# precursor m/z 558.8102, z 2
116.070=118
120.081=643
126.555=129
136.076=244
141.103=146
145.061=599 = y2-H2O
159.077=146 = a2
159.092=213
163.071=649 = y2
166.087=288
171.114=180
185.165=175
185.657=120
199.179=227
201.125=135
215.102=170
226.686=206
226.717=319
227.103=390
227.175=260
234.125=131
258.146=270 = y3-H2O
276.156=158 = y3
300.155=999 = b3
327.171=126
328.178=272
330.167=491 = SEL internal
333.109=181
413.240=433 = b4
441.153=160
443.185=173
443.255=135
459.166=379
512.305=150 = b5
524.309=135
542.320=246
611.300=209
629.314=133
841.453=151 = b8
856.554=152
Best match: ADIIVSELLGS
Certainty: firm, 99%
Next best: none
Precursor error: -1.4 ppm; Intensity explained: 39%; Protein match: Protein arginine N-methyltransferase 5 (PRMT5, O14744); Protein positions: 429-439; Taxon: Homo sapiens; Measured neutral mass: 1115.606 Da; Specificity: one end was not made by the enzyme

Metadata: The sample material stems from Homo sapiens. Recorded for this sample: material: cell lysate immunoprecipitate; genotype: USP20-Flag overexpression; treatment: anti-Flag (USP20-Flag) pull-down. The proteins had been digested by trypsin. Acquisition instrument: Orbitrap Exploris 480. Note that fragments of known charge are reported as if singly charged.